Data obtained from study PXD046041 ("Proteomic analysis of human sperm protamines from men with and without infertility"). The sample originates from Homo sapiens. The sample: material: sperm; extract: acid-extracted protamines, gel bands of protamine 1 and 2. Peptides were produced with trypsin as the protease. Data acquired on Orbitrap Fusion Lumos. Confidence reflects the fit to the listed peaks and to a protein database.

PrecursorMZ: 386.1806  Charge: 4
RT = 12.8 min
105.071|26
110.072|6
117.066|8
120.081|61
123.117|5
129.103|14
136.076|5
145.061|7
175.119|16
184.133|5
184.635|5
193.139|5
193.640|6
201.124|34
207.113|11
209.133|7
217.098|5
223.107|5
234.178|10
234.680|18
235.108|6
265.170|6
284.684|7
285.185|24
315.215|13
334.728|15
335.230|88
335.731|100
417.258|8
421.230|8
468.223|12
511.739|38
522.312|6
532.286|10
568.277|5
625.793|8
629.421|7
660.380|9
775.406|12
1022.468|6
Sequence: GSFDISC(cam)DKDNKR (99%)
Modifications: carbamidomethylation on C7
Monoisotopic mass: 1540.6940 Da
Mass error: -0.5 ppm
Share of listed intensity explained: 32%
Backbone bonds with an ion: 10 of 12
Taxon: Homo sapiens
Precursor neutral mass: 1540.693 Da
Stretches of unproven order: G1-S2, N11-K12
Peak identities: 175.119 is y1 +R | 417.258 is y3 +NK | 209.133 is y3++ | 532.286 is y4 +D | 660.380 is y5 +K | 775.406 is y6 +D | 468.223 is y7++ +C(cam) | 1022.468 is y8 +S | 511.739 is y8++ | 568.277 is y9++ +I | 625.793 is y10++ +D | 145.061 is b2 +GS | 117.066 is a2 | 120.081 is imm. F